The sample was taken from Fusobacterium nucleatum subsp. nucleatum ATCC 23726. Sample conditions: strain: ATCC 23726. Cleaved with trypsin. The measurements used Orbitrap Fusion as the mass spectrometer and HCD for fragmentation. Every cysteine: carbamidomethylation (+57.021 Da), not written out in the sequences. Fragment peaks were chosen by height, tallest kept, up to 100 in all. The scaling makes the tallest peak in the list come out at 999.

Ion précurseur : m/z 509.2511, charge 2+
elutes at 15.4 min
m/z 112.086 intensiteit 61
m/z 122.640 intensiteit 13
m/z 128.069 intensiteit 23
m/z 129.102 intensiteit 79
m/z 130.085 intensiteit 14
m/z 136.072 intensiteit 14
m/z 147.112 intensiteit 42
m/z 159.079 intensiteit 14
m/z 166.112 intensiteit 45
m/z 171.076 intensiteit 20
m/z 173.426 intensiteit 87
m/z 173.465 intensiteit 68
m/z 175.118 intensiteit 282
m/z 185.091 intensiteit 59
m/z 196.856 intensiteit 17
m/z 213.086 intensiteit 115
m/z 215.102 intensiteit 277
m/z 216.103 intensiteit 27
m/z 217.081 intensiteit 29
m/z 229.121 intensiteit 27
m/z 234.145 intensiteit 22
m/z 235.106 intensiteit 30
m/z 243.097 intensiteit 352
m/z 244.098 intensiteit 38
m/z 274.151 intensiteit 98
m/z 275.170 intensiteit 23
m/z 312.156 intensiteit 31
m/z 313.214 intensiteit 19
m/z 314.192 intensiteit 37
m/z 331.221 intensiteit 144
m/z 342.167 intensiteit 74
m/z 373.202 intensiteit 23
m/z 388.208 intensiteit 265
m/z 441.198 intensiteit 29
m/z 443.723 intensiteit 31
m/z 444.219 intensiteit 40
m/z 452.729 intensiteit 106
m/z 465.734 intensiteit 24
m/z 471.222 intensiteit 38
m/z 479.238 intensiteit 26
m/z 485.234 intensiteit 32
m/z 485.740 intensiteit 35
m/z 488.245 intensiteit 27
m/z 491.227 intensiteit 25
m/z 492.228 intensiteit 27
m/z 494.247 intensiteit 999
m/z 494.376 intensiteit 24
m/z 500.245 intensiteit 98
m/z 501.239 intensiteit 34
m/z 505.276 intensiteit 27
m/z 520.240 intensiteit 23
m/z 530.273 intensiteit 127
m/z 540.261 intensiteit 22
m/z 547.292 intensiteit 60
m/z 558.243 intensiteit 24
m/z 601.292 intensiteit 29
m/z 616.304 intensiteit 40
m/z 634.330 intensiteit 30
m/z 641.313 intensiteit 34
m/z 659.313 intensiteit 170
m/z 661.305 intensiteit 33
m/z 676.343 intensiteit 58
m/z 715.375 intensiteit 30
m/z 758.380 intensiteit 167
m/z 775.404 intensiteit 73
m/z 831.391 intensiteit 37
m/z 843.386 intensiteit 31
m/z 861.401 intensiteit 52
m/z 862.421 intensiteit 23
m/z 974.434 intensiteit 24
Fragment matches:
- y1, 175.12
- y2, 331.22
- y4, 547.29
- y4^2+, 274.15
- y5, 676.34
- y6, 775.40
- y6^2+, 388.21
- y7^2+, 452.73
- b2, 243.10
- b3, 342.17
- b5, 558.24
- b7, 843.39
- y2-17, 314.19
- y4-17, 530.27
- y5-17, 659.31
- y6-17, 758.38
- y7-18^2+, 443.72
- y7-17^2+, 444.22
- a2, 215.10
- prec-18^2+, 500.25
- internal ES, 217.08
- internal EV, 229.12
- imm(R-17), 112.09
Suggested sequence: (+26)-SEVESERR
Confidence in the match: fair, 80%
Lower-ranked matches: another sequence or form [speculative, 20%]
Measured neutral mass: 1016.488 Da